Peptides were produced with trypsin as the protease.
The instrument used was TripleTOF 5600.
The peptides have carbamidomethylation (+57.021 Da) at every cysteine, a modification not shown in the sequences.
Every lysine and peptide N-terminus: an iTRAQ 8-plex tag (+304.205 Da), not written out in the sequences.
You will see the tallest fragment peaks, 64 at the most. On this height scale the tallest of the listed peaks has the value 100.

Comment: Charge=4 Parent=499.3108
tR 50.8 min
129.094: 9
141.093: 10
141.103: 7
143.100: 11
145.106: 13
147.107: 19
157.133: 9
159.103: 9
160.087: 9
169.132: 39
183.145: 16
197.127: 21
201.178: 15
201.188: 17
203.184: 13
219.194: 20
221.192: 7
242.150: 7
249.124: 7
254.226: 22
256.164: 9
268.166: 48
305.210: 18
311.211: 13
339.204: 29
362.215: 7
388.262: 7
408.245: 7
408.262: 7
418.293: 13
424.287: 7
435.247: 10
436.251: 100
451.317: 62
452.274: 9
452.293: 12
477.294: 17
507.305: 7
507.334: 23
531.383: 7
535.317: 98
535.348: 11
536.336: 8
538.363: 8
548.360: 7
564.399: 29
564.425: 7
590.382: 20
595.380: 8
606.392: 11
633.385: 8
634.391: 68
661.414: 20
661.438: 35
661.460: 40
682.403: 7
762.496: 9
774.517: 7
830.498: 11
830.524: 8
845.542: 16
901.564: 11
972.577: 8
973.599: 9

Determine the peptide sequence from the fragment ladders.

The precursor sits at m/z 499.3108 with charge 4+, so the neutral mass is 1993.214 Da.

y fragments, read from the C-terminus, starting with one water and one proton (19.018):
y1 451.317: +432.299 = K(+304.21)
y2 564.399: +113.082 = L/I
y3 661.460: +97.061 = P
y4 762.496: +101.036 = T
Delta mass, final y ion to intact peptide (MH+): 1231.73 = a gap, left open

b ladder (N-terminus first), start = proton (1.007):
b1 436.251: +435.244 = M with the terminal +304.21
b2 535.317: +99.066 = V
b3 634.391: +99.074 = V
b5 830.524: +196.133 = a gap, perhaps P + V
b6 901.564: +71.040 = A

The complement of y 762.496 lies 331.17 from b 901.564: a gap, left open

Result: MVV(196.133 Da)A(331.17 Da)TPLK, incomplete where a mass is shown. Each L may be isoleucine.

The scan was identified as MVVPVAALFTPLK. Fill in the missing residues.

PV accounts for the 196.133 gap (calc. 196.121).
ALF accounts for the 331.17 gap (calc. 331.190).
Its calculated mass is 1993.226 Da, and the precursor gives 1993.214.

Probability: 99%
Ions assigned:
internal VP-CO	169.132
internal VP	197.127
internal VAA	242.150
internal FT	249.124
internal AAL	256.164
internal PVA	268.166
whole tag	305.210
internal PVAA	339.204
a1	408.262
b1	436.251
y1	451.317
a2	507.334
b2	535.317
y2	564.399
a3	606.392
b3	634.391
y3	661.460
y4	762.496
b5	830.524
b6	901.564
b7	972.577